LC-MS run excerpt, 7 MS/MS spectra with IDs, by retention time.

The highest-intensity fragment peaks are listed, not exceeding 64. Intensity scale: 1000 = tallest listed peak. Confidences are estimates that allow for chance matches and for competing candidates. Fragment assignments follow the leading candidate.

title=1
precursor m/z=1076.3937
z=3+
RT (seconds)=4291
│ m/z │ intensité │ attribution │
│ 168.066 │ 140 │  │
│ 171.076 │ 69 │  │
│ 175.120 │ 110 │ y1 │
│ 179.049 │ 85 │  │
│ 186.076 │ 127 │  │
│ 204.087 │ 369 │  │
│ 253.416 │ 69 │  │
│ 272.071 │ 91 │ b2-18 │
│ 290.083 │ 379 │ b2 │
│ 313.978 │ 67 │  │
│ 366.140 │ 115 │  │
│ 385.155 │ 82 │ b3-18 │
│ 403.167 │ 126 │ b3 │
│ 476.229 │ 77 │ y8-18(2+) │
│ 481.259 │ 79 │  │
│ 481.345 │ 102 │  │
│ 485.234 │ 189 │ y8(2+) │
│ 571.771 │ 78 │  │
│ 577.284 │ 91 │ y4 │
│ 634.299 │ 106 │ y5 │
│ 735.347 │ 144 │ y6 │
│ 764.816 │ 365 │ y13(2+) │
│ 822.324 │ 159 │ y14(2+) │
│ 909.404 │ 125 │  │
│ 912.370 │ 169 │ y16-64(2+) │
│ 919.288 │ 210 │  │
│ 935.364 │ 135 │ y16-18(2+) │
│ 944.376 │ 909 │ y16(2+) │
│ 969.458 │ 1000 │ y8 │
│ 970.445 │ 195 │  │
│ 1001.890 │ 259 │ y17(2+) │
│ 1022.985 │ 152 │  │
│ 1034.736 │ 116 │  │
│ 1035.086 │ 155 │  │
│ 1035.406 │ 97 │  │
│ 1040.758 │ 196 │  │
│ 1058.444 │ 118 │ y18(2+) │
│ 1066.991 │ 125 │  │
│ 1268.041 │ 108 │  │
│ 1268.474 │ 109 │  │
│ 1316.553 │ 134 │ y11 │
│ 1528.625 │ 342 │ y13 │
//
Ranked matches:
  C[+58.0055]QLC[+58.0055]EC[+58.0055]SGNIDPM[+15.9949]DPDAC[+58.0055]DPHTGQC[+58.0055]LR: 90%

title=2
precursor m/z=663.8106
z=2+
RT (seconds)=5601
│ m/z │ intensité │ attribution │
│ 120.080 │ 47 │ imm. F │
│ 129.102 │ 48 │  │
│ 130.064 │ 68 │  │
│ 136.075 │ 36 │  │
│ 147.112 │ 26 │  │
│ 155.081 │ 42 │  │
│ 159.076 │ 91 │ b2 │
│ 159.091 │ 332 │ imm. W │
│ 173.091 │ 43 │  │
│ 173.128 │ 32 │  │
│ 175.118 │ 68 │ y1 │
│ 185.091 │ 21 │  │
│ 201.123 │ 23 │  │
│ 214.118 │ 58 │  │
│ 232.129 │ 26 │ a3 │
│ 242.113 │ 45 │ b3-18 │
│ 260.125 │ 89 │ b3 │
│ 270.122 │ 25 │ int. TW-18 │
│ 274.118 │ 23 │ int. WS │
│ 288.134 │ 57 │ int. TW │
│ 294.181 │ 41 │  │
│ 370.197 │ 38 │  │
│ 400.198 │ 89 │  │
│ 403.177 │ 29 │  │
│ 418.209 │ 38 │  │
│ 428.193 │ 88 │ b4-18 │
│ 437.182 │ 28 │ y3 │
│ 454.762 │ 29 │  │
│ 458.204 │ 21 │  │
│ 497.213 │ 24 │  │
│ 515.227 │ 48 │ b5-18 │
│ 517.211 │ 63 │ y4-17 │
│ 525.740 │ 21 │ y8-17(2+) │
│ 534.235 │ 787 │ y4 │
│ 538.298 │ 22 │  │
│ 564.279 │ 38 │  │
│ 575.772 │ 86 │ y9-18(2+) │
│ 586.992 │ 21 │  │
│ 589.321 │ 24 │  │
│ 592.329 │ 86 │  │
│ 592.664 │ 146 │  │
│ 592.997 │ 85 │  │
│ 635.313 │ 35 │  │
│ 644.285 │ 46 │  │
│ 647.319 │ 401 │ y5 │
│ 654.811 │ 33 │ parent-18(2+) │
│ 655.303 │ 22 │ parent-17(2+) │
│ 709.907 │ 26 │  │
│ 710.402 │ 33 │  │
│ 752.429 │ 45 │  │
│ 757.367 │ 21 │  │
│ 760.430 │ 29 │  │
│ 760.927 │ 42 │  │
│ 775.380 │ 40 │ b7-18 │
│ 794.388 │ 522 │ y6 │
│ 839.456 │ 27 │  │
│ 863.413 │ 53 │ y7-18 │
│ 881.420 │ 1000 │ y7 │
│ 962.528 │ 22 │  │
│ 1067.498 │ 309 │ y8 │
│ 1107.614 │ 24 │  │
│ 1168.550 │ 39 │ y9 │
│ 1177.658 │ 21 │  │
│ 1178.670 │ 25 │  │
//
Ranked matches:
  TGTWSFLPTC[+58.0055]R: 90%

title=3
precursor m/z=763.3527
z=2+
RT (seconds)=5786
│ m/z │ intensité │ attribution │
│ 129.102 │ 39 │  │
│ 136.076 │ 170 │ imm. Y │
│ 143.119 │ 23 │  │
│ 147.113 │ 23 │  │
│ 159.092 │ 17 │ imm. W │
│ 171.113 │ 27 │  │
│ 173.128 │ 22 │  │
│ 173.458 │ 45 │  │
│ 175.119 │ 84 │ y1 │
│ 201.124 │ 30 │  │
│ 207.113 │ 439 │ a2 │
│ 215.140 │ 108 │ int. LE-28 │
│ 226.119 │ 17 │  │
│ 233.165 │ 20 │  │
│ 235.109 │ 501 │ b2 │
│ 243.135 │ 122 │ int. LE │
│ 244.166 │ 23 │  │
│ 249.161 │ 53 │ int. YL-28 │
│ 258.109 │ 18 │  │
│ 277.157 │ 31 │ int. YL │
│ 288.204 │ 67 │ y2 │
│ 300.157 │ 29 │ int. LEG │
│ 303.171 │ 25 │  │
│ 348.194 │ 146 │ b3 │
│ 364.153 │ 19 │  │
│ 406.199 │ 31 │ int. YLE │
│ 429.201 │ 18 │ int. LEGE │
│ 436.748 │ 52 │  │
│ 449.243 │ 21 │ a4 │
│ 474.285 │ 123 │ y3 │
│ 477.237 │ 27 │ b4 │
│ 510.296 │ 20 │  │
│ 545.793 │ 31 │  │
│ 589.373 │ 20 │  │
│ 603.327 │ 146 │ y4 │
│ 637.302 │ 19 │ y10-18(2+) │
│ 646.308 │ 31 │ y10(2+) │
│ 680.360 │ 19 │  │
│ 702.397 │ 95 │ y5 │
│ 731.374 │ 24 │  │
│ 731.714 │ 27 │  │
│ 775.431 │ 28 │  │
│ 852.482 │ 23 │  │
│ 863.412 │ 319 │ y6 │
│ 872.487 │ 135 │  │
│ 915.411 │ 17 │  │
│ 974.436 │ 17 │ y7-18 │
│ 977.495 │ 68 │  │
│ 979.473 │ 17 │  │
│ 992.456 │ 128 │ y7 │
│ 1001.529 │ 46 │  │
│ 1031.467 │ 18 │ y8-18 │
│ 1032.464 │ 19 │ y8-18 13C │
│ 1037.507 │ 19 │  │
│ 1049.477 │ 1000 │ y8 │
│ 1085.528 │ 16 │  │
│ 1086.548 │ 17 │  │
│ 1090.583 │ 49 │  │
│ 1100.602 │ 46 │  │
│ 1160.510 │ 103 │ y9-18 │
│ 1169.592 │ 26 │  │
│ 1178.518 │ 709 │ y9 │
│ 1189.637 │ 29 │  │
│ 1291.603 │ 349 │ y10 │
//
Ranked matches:
  AYLEGEC[+58.0055]VEWLR: 90%

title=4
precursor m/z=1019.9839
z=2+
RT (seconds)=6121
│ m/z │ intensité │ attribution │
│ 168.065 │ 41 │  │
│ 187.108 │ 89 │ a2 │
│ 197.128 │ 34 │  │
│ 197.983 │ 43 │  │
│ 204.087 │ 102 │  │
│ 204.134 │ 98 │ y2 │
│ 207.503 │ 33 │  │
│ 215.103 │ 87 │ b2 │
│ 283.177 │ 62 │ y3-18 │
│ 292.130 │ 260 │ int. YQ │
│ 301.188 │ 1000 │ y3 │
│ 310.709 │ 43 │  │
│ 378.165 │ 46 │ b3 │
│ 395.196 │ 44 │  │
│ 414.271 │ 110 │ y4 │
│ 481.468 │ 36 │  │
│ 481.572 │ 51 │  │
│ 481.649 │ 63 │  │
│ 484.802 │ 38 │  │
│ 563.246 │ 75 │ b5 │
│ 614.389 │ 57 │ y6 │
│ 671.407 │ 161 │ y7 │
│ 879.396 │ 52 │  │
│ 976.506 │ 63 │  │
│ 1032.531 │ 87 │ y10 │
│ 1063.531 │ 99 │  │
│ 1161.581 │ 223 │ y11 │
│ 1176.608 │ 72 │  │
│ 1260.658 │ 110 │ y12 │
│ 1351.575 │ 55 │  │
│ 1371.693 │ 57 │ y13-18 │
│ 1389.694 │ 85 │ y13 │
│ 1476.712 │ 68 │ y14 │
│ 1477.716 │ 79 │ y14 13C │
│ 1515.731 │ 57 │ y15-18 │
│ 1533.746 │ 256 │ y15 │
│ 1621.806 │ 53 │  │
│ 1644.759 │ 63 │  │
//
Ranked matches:
  DVYQGSEVEC[+58.0055]TVGSLLPGK: 90%

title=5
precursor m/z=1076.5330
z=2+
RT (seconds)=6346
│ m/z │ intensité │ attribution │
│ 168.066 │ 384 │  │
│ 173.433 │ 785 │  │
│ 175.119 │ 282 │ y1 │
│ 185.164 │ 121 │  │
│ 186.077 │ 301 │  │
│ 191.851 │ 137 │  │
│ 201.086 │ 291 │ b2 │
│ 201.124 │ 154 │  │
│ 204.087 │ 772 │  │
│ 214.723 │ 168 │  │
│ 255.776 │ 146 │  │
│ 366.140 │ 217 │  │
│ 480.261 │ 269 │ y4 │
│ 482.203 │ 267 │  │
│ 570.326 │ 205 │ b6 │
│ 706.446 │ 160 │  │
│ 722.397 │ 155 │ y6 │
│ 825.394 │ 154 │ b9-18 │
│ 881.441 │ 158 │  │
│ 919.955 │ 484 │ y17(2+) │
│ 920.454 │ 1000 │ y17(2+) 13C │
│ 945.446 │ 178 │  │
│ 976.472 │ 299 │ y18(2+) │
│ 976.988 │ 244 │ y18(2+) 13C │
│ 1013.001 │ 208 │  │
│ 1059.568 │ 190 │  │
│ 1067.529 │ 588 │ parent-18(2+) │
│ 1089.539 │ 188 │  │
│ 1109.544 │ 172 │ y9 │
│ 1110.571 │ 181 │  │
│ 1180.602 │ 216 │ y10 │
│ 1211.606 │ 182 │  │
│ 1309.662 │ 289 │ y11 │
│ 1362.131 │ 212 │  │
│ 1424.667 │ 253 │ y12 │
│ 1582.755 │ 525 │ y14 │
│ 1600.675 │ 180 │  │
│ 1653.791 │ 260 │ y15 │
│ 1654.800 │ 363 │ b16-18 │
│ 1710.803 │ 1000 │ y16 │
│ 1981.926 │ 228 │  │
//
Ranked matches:
  EAIKGAGTDEAC[+58.0055]LIEIFASR: 90%

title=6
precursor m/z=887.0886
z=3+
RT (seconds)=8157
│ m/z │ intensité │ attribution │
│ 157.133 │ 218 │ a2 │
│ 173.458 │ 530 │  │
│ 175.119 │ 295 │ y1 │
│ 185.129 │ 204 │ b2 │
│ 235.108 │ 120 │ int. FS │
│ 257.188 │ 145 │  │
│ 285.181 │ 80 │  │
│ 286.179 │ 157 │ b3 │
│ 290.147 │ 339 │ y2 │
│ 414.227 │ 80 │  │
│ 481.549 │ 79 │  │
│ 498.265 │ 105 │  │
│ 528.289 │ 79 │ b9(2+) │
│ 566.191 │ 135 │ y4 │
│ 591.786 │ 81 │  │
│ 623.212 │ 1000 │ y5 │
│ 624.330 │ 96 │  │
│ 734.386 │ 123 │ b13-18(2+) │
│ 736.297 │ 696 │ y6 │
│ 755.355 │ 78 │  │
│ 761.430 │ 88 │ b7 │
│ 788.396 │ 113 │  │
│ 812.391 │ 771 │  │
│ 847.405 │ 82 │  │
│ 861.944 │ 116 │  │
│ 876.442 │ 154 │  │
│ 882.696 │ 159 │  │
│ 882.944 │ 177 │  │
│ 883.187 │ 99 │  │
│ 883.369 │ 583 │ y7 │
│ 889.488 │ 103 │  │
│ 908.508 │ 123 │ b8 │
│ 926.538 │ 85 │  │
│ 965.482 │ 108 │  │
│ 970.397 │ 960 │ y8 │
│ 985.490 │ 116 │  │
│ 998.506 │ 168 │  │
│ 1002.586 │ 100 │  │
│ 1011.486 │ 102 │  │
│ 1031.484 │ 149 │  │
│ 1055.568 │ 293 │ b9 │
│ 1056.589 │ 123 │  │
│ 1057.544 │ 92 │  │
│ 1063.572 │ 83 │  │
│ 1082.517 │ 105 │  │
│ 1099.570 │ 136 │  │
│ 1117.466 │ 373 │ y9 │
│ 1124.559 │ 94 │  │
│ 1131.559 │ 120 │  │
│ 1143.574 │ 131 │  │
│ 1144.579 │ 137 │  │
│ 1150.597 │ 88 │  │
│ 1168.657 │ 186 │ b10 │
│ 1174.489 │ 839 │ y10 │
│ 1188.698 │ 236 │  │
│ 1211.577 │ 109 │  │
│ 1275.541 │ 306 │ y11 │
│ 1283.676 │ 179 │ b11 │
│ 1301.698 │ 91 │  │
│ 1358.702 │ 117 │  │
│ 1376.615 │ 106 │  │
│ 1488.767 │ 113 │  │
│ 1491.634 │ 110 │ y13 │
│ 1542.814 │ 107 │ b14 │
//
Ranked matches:
  AITPLHQFFLDTTGFSFLGC[+58.0055]DDR: 90%

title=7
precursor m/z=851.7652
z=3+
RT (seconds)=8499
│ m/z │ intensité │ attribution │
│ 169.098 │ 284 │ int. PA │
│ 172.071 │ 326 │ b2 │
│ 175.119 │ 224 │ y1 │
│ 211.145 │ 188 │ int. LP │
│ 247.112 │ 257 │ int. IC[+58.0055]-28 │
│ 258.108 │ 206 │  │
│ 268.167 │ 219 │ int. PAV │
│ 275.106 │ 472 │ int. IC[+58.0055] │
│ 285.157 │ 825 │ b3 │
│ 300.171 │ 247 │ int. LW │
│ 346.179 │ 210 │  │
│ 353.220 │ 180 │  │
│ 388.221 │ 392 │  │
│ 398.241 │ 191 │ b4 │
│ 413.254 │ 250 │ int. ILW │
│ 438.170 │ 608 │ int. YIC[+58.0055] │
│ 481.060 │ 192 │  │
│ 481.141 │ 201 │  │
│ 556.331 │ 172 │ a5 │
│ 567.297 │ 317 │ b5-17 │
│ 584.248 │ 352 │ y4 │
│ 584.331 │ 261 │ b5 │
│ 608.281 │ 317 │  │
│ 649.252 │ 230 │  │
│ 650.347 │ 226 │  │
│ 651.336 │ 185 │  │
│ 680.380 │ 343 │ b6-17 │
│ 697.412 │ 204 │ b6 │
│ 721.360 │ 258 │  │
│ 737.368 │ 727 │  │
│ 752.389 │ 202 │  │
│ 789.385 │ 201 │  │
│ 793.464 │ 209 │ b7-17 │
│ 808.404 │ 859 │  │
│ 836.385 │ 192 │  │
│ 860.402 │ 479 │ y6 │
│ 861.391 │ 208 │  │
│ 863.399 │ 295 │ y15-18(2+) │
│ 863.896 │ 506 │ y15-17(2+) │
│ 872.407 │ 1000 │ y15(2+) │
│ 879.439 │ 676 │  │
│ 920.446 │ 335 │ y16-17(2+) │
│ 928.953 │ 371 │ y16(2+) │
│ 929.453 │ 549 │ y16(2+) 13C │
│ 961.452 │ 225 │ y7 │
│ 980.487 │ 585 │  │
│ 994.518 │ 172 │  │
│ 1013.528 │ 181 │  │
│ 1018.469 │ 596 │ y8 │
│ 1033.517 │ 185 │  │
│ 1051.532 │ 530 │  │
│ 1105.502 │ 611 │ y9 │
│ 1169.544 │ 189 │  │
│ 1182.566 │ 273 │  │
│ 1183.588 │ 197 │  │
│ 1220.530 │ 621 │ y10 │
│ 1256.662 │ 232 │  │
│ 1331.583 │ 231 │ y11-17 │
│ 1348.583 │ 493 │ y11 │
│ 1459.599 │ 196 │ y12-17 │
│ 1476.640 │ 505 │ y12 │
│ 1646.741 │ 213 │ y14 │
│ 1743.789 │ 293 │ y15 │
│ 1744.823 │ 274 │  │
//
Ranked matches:
  GNILWILPAVQQDSGTYIC[+58.0055]TFR: 90%

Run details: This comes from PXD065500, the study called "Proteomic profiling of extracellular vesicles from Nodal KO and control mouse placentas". Sample source (organism): Mus musculus. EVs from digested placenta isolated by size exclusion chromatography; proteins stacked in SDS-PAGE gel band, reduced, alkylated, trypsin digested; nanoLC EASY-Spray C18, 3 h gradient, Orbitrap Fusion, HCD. Experimental condition: material: placental extracellular vesicles; time: embryonic day 10.5; extract: size exclusion chromatography EVs, gel band. Enzymatic digestion was performed using trypsin. Tandem mass spectra were obtained on Orbitrap Fusion.